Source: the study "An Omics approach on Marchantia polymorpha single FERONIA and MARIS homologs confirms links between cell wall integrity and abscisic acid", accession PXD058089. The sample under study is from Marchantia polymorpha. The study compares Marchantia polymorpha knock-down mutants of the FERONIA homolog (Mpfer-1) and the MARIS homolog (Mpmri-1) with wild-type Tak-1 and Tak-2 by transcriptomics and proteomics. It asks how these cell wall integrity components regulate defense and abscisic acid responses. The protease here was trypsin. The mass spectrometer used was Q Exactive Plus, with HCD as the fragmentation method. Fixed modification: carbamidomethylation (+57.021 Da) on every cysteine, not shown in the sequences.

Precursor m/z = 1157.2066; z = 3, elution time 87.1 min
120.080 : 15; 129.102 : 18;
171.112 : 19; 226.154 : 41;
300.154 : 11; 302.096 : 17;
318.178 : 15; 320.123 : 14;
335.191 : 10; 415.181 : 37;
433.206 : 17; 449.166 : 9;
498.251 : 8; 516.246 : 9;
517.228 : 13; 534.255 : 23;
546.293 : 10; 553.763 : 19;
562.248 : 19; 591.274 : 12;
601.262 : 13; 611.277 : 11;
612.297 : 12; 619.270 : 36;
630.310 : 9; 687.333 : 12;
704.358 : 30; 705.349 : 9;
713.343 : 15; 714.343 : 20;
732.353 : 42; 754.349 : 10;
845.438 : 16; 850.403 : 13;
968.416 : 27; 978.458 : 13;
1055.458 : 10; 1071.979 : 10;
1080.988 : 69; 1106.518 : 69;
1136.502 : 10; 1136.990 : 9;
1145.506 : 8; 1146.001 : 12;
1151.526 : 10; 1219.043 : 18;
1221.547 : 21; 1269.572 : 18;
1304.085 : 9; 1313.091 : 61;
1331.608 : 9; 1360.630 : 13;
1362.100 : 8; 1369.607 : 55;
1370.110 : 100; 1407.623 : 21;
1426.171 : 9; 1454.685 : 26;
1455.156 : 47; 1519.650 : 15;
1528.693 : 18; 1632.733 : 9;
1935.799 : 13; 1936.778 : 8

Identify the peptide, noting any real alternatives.
LGEDFGIISTFEPKPMQGDWN[Deamidated]GAGAHTNYSTK (99%)

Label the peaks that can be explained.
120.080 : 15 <imm F>; 129.102 : 18 <y(1)-H2O>;
171.112 : 19 <b(2)>; 226.154 : 41 <int(PK)>;
300.154 : 11 <b(3)>; 302.096 : 17 <int(GED)>;
318.178 : 15 <int(FGI)>; 320.123 : 14 <int(DFG)>;
335.191 : 10 <y(3)>; 415.181 : 37 <b(4)>;
433.206 : 17 <int(DFGI)>; 449.166 : 9 <int(GEDF)>;
498.251 : 8 <y(4)>; 516.246 : 9 <y(10)-H2O 2+>;
517.228 : 13 <n/a>; 534.255 : 23 <a(5)>;
546.293 : 10 <n/a>; 553.763 : 19 <y(11) 2+>;
562.248 : 19 <b(5)>; 591.274 : 12 <a(6)>;
601.262 : 13 <b(6)-H2O>; 611.277 : 11 <y(12) 2+>;
612.297 : 12 <y(5)>; 619.270 : 36 <b(6)>;
630.310 : 9 <n/a>; 687.333 : 12 <n/a>;
704.358 : 30 <a(7)>; 705.349 : 9 <n/a>;
713.343 : 15 <y(6)>; 714.343 : 20 <b(7)-H2O>;
732.353 : 42 <b(7)>; 754.349 : 10 <n/a>;
845.438 : 16 <b(8)>; 850.403 : 13 <y(7)>;
968.416 : 27 <y(18) 2+>; 978.458 : 13 <y(9)>;
1055.458 : 10 <n/a>; 1071.979 : 10 <y(20)-H2O 2+>;
1080.988 : 69 <y(20) 2+>; 1106.518 : 69 <y(11)>;
1136.502 : 10 <y(21)-H2O 2+>; 1136.990 : 9 <y(21)-NH3 2+>;
1145.506 : 8 <y(21) 2+>; 1146.001 : 12 <y(21) 2+ isotope>;
1151.526 : 10 <precursor-NH3 3+>; 1219.043 : 18 <y(22) 2+>;
1221.547 : 21 <y(12)>; 1269.572 : 18 <y(23) 2+>;
1304.085 : 9 <y(24)-H2O 2+>; 1313.091 : 61 <y(24) 2+>;
1331.608 : 9 <n/a>; 1360.630 : 13 <y(25)-H2O 2+>;
1362.100 : 8 <n/a>; 1369.607 : 55 <n/a>;
1370.110 : 100 <n/a>; 1407.623 : 21 <y(13)>;
1426.171 : 9 <y(26) 2+>; 1454.685 : 26 <y(27) 2+>;
1455.156 : 47 <n/a>; 1519.650 : 15 <n/a>;
1528.693 : 18 <n/a>; 1632.733 : 9 <n/a>;
1935.799 : 13 <n/a>; 1936.778 : 8 <n/a>

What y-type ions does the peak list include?
y3, y4, y5, y6, y7, y9, y11, y12, y13, y18, y20, y21, y22, y23, y24, y26 and y27.

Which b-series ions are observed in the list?
b2, b3, b4, b5, b6, b7 and b8.